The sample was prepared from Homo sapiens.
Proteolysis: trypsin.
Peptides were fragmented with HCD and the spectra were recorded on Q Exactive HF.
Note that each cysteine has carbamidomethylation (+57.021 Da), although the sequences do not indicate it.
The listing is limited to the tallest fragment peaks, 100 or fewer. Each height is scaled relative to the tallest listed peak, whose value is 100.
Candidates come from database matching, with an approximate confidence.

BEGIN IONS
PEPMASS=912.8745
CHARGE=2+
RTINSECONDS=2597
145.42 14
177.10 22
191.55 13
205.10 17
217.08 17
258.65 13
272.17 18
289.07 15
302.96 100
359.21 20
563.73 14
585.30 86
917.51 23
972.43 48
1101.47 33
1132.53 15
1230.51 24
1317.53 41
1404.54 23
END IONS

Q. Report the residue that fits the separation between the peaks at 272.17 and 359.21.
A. The step is 87.04; serine (S) has residue mass 87.03 and matches it.

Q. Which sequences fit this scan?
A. GFSESSEEEEEPESPR (near certain, 99%)

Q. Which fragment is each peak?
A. 272.17 [y2] | 359.21 [y3] | 585.30 [y5] | 972.43 [y8] | 1101.47 [y9] | 1230.51 [y10] | 1317.53 [y11] | 205.10 [b2] | 177.10 [a2] | 217.08 [int. SE]

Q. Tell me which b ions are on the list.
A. b2.

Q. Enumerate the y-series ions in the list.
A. y2, y3, y5, y8, y9, y10 and y11.